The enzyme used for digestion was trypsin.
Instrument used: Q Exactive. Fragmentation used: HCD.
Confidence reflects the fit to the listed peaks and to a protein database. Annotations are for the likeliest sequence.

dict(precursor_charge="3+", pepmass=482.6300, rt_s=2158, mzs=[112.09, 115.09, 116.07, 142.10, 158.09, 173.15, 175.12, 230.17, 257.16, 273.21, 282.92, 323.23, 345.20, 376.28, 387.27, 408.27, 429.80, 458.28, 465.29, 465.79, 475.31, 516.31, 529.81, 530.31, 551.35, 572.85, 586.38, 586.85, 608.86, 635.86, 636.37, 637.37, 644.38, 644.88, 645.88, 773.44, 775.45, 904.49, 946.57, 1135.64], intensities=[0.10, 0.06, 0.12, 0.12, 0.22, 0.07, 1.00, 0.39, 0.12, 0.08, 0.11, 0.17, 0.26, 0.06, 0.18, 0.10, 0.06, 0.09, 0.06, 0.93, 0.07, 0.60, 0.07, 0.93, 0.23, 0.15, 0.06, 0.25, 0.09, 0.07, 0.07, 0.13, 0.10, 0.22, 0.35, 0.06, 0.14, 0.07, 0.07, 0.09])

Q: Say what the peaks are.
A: 175.12 is y1 +R; 387.27 is y3 +IV; 516.31 is y4 +E; 551.35 is y7²⁺ +LK(+229.16)D; 345.20 is b1 +(+229.16)-D; 458.28 is b2 +L; 408.27 is b3²⁺ +K(+229.16); 465.79 is b4²⁺ +D; 530.31 is b5²⁺ +E; 586.85 is b6²⁺ +I; 158.09 is y1-NH3; 257.16 is y2-NH3; 586.38 is LK(+229.16)D internal; 112.09 is imm. R-NH3; 230.17 is cleaved tag

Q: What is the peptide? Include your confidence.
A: (+229.16)-DLK(+229.16)DEIVR
Confidence: 99%

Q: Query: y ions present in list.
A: y1, y3, y4 and y7.

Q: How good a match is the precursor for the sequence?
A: Theoretical m/z 482.6291; mass error +1.8 ppm.

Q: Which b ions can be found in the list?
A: b1, b2, b3, b4, b5 and b6.